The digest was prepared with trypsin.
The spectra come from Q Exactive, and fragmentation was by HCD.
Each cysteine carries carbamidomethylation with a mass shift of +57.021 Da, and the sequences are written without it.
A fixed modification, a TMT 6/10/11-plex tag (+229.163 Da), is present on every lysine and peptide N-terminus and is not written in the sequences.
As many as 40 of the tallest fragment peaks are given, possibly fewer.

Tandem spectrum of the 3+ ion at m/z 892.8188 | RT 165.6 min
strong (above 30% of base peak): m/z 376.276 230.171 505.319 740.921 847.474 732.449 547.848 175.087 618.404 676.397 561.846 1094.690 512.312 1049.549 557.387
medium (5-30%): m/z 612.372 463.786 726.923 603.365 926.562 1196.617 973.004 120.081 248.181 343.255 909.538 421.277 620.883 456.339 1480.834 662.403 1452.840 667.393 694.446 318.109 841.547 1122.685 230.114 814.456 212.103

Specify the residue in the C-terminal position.
That is lysine (K).

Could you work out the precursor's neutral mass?
That works out to 2675.435 Da: (m/z − 1.00728) × 3.

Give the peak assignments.
y1 +K (376.276), y2 +E (505.319), y3 +L (618.404), y4 +N (732.449), y5 +D (847.474), y6 +W(ox) (1049.549), y7 +F (1196.617), b1 +L (343.255), b6 (926.562), b6^2 (463.786), b7^2 +P (512.312), b8 +V (1122.685), b8^2 (561.846), b9^2 +T (612.372), b10^2 +Q (676.397), b11 +E (1480.834), b11^2 (740.921), b12^2 +F (814.456), b14^2 +W(ox)D (973.004), b6-NH3 (909.538), b9-H2O^2 (603.365), b10-H2O^2 (667.393), a8 (1094.690), a11 (1452.840), int(TQ-H2O) (212.103), int(TQ) (230.114), int(W(ox)D) (318.109), imm F (120.081), whole tag (230.171)

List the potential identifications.
#1 LREQLGPVTQEFW(ox)DNLEK: very likely